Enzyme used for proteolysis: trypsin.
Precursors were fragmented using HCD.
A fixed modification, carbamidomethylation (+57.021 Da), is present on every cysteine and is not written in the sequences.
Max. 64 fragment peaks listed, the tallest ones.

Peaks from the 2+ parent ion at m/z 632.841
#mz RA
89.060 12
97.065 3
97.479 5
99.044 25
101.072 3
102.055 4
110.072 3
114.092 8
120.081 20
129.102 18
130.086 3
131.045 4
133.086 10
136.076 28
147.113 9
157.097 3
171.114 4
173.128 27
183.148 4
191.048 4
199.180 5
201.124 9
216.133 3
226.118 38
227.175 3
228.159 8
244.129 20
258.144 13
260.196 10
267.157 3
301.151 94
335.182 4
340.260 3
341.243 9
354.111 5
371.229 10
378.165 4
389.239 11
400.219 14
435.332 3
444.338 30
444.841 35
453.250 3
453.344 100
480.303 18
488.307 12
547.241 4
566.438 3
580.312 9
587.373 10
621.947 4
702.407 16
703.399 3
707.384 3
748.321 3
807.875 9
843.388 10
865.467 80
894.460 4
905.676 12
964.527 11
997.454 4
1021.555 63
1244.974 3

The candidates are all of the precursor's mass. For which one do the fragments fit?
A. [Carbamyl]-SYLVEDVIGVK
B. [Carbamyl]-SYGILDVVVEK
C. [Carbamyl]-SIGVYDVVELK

C, namely [Carbamyl]-SIGVYDVVELK. In terms of matched b and y ions, the counts are 2 for A, 2 for B and 13 for C.

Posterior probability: 0.99
Matched peaks: 147.113 (y1), 260.196 (y2), 389.239 (y3), 488.307 (y4), 587.373 (y5), 702.407 (y6), 865.467 (y7), 964.527 (y8), 1021.555 (y9), 131.045 (b1), 244.129 (b2), 301.151 (b3), 400.219 (b4), 129.102 (y1-H2O), 130.086 (y1-NH3), 371.229 (y3-H2O), 226.118 (b2-H2O), 216.133 (a2), 157.097 (int(GV)), 171.114 (int(IG)), 378.165 (int(VYD)), 102.055 (immonium E), 136.076 (immonium Y)